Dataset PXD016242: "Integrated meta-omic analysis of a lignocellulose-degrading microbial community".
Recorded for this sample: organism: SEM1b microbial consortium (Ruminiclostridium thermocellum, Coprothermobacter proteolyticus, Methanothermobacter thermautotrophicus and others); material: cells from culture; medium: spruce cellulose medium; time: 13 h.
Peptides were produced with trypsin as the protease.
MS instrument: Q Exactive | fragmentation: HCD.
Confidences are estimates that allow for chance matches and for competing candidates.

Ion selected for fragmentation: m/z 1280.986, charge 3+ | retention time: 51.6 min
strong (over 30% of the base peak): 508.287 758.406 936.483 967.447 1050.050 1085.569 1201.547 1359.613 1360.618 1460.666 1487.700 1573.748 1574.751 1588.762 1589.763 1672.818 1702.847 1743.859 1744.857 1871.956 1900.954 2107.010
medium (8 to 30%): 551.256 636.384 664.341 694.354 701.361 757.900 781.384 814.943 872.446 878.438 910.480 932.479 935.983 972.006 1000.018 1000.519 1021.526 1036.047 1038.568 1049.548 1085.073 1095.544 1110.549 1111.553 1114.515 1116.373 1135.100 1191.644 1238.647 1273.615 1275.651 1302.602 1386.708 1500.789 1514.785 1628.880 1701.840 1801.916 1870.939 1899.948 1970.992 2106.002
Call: KLNRPSNEVAEYLLNEAGVAVLTGTSFGESGEGYLR (0.99)
Chemical formula: C168H266N46O57; Calculated mass: 3839.9330 Da; Intensity explained: 65%; Cleavages seen: 19 of 35; From protein: Aminotransferase (COPRO5265_1194, B5Y9Q5); Protein positions: 330-365; Precursor neutral mass: 3839.936 Da; Stretches of unproven order: K1-V9, A10-E11, L14-E16, G28-E29, G31-E32, G33-R36
Annotation: y4+ (508.287); y6+ (694.354); b12++ (701.361); b13++ (757.900); b13++ M+1 (758.406); y7+ (781.384); b16++ (935.983); b16++ M+1 (936.483); y9+ (967.447); b18++ (1000.018); b18++ M+1 (1000.519); b9+ (1038.568); b19++ (1049.548); b19++ M+1 (1050.050); b20++ (1085.073); b20++ M+1 (1085.569); y10+ (1114.515); y11+ (1201.547); b11+ (1238.647); y12+ (1302.602); y13+ (1359.613); y13+ M+1 (1360.618); y14+ (1460.666); b13+ (1514.785); y15+ (1573.748); y15+ M+1 (1574.751); y16+ (1672.818); y17+ (1743.859); y17+ M+1 (1744.857); b16+ (1870.939); b16+ M+1 (1871.956); y19+ (1899.948); y19+ M+1 (1900.954); y20+ (1970.992)